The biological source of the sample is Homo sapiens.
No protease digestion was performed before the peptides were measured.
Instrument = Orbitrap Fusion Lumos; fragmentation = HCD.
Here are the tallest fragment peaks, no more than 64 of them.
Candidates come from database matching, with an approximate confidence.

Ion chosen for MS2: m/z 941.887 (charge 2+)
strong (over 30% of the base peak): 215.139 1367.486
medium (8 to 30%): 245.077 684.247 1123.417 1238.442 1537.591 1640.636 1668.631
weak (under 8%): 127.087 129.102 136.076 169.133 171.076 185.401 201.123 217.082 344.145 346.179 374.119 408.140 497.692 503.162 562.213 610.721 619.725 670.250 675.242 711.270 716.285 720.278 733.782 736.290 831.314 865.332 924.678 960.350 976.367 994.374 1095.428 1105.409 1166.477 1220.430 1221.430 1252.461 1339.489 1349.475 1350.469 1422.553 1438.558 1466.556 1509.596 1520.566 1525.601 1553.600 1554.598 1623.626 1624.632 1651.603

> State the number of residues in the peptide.
16 residues in total.

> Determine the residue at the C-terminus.
Residue: valine (V).

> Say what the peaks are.
136.076 = Y immonium, 215.139 = y2+, 217.082 = a2+, 245.077 = b2+, 344.145 = internal DEV, 346.179 = y3+, 374.119 = b3+, 408.140 = internal DEY, 503.162 = b4+, 562.213 = b9++, 610.721 = b10-H2O++, 619.725 = b10++, 675.242 = b11-H2O++, 684.247 = b11++, 716.285 = b6+, 733.782 = b12++, 831.314 = b7+, 960.350 = b8+, 1095.428 = a9+, 1105.409 = b9-H2O+, 1123.417 = b9+, 1220.430 = b10-H2O+, 1221.430 = b10-H2O+ 13C, 1238.442 = b10+, 1339.489 = a11+, 1349.475 = b11-H2O+, 1350.469 = b11-NH3+, 1367.486 = b11+, 1438.558 = a12+, 1466.556 = b12+, 1509.596 = a13+, 1520.566 = b13-NH3+, 1537.591 = b13+, 1640.636 = a14+, 1651.603 = b14-NH3+, 1668.631 = b14+

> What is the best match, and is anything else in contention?
DEEEGRDEYDEVAMPV (confidence 99%)

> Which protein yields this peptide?
Band 3 anion transport protein (SLC4A1, P02730), residues 896 to 911.